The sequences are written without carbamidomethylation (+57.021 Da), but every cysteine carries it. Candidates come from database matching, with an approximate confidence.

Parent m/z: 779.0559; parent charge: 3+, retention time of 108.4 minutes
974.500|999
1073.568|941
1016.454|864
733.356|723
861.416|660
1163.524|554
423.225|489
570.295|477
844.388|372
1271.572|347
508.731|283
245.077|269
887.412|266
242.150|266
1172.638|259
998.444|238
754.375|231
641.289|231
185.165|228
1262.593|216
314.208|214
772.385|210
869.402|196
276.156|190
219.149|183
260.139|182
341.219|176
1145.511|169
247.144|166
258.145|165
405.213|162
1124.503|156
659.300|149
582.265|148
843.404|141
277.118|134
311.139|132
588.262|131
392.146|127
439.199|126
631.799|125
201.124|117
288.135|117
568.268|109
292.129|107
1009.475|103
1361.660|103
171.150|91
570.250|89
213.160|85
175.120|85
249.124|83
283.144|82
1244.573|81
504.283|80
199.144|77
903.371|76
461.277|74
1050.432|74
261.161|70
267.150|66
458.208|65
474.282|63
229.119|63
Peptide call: ETNKDAIDEFVVIQYFFEK (confident, 99%)
Formula: C109H159N23O34
Calculated monoisotopic mass: 2334.1420 Da
Share of listed intensity explained: 88%
Measured neutral mass: 2334.146 Da
Ion assignments:
- y2, 276.156
- y3, 423.225
- y4, 570.295
- y5, 733.356
- y6, 861.416
- y7, 974.500
- y8, 1073.568
- y9, 1172.638
- b5, 588.262
- b6, 659.300
- b7, 772.385
- b8, 887.412
- b9, 1016.454
- b9++, 508.731
- b10, 1163.524
- b10++, 582.265
- b11, 1262.593
- b11++, 631.799
- b12, 1361.660
- y2-H2O, 258.145
- y3-H2O, 405.213
- y6-H2O, 843.404
- y6-NH3, 844.388
- b5-H2O, 570.250
- b6-H2O, 641.289
- b7-H2O, 754.375
- b8-H2O, 869.402
- b9-H2O, 998.444
- b10-H2O, 1145.511
- b11-H2O, 1244.573
- VV-CO internal, 171.150
- VI-CO internal, 185.165
- VV internal, 199.144
- ID-CO internal, 201.124
- VI internal, 213.160
- FV-CO internal, 219.149
- ID internal, 229.119
- IQ internal, 242.150
- DE internal, 245.077
- FV internal, 247.144
- EF-CO internal, 249.124
- EF internal, 277.118
- YF-CO internal, 283.144
- QY internal, 292.129
- YF internal, 311.139
- VIQ internal, 341.219
- DEF internal, 392.146
- QYF internal, 439.199
- YFF internal, 458.208
- VIQY internal, 504.283

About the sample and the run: The sample under study is from Chlamydomonas reinhardtii. The protein sample was treated with trypsin for digestion. Mass spectrometer used: Orbitrap Exploris 480.